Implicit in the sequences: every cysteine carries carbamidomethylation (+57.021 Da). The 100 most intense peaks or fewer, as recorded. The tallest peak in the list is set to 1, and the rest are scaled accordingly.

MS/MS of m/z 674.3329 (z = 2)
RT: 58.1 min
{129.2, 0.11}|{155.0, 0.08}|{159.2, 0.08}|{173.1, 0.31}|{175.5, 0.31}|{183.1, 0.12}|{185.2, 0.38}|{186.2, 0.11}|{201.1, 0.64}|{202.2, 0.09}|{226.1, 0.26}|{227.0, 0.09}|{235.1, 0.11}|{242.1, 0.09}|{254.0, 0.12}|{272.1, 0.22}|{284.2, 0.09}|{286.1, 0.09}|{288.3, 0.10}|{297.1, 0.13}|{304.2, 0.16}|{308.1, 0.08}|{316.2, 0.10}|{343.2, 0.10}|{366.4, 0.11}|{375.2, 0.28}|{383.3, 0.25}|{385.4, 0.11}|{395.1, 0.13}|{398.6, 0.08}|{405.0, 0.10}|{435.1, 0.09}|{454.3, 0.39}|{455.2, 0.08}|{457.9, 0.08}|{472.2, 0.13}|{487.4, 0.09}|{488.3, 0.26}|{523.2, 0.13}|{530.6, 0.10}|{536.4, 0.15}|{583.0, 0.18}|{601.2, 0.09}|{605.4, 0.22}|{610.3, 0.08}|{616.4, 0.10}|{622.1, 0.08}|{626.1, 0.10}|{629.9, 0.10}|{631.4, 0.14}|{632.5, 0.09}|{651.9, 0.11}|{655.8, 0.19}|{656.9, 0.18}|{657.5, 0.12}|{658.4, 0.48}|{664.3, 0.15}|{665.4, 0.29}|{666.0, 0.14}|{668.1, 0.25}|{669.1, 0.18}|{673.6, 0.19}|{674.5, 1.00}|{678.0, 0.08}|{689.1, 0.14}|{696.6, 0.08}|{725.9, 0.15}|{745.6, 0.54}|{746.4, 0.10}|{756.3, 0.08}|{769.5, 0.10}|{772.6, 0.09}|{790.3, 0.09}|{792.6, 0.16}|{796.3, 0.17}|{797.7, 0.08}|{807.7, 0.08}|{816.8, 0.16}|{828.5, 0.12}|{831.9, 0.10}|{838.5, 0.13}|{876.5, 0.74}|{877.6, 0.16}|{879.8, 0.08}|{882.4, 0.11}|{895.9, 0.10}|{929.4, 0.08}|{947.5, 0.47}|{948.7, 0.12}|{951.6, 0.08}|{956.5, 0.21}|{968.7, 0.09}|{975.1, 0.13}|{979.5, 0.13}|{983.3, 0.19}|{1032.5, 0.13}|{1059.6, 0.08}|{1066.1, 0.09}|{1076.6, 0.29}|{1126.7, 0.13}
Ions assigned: y2 +ER = 304.2; y3 +A = 375.2; y4 +L = 488.3; y6 +GL = 658.4; y7 +S = 745.6; y8 +M = 876.5; y9 +A = 947.5; y10 +E = 1076.6; b2 +EA = 201.1; b3 +A = 272.1; b5 +EA = 472.2; y10-NH3 = 1059.6; b2-H2O = 183.1; b5-H2O = 454.3; a2 = 173.1; parent-H2O(2+) = 665.4; b5-H2O isotope = 455.2; y7 isotope = 746.4; y8 isotope = 877.6; y9 isotope = 948.7
Ranked matches:
1. EAAEAMSGLLAER (99%)
Chemical formula: C55H94N16O21S
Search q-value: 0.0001
Protein match: Apolipoprotein A1/A4/E (KEC54_25680, A0AAX3WDI4)

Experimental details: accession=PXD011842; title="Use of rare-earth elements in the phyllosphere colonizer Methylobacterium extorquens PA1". Sample species: Methylorubrum extorquens PA1. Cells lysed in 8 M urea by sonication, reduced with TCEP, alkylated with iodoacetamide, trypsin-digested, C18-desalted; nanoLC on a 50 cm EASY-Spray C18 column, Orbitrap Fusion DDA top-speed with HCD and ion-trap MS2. The enzyme used for digestion was trypsin. The peptide ions were fragmented by HCD; the mass spectrometer was Orbitrap Fusion. MS2 resolution: low (0.5 m/z tolerance).